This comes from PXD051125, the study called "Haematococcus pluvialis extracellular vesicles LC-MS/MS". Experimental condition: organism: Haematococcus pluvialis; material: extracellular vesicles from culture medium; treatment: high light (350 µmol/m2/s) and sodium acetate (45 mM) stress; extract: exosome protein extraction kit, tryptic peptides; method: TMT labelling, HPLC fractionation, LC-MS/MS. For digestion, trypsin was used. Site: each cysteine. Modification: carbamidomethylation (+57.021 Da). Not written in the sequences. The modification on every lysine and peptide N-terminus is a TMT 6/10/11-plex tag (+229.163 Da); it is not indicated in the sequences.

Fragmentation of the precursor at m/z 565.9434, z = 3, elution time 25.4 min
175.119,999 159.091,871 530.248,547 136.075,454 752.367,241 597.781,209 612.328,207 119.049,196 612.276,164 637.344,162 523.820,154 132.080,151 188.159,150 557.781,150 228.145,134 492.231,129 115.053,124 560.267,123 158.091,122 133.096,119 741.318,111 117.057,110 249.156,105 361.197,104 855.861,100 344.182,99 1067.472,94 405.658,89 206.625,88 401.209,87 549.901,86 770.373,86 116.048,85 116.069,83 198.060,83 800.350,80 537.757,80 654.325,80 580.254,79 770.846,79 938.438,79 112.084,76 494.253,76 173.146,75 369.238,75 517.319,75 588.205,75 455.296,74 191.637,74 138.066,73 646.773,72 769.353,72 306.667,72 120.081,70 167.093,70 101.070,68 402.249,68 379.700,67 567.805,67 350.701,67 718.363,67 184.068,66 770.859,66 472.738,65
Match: RQDEADDYIWR
Estimated confidence: 0.98
Modified residues: only the fixed ones | Theoretical neutral mass: 1694.8215 Da | Error: -7.8 ppm | Observed mass: 1694.808 Da
Explained peaks:
y1: 175.12
imm. W: 159.09
b7^2+: 530.25
imm. Y: 136.08
y5: 752.37
b3-NH3: 612.33
y4: 637.34
precursor-NH3^3+: 560.27
y1-NH3: 158.09
b2-NH3^2+: 249.16
y2: 361.20
y8: 1067.47
y7: 938.44
y10-H2O^2+: 646.77
b3-NH3^2+: 306.67
imm. Q: 101.07
b4^2+: 379.70
b6^2+: 472.74